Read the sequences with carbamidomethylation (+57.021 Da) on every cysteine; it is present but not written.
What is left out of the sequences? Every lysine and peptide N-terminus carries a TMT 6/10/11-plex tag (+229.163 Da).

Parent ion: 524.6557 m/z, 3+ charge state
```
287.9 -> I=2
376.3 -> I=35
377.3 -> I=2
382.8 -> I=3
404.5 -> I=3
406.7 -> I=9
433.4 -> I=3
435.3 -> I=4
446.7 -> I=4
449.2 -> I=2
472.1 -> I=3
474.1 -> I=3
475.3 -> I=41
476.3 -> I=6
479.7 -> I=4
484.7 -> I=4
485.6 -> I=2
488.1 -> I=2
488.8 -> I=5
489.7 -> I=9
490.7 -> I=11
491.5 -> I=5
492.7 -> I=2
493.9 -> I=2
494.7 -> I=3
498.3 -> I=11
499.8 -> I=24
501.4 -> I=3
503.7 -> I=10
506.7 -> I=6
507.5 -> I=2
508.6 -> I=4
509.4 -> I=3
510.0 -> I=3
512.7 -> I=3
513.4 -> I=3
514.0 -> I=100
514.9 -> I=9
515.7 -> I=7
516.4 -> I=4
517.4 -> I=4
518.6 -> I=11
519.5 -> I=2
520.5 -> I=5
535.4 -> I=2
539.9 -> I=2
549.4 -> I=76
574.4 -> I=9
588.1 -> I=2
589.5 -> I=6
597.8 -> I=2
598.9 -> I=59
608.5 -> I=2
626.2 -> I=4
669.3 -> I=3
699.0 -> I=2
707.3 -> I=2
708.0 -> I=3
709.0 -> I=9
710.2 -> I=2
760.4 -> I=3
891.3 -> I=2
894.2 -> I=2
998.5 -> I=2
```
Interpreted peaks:
y1 376.3
y1 iso1 377.3
b6++ 406.7
y2 475.3
y2 iso1 476.3
b8-H2O++ 490.7
b8++ 499.8
y7++ 501.4
precursor-H2O+++ 518.6
b9++ 549.4
y3 574.4
b10++ 598.9
y5 760.4
b8 998.5
Hits: {"AAAQQLGEVVK": "90%"}
Modifications: only the fixed ones; Calculated mass: 1570.9448 Da; Intensity explained: 50%; Source protein: B-TFIID TATA-box binding protein associated factor 1 (Btaf1, E9QAE3); Protein positions: 24-34; Order not fixed by the main ion series: A1-Q4, Q5-L6, G7-E8

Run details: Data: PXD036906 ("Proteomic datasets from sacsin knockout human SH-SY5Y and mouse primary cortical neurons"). The specimen is from Mus musculus. The protease here was trypsin. These are CID spectra. Fragment masses are of low resolution, good to about 0.5 m/z.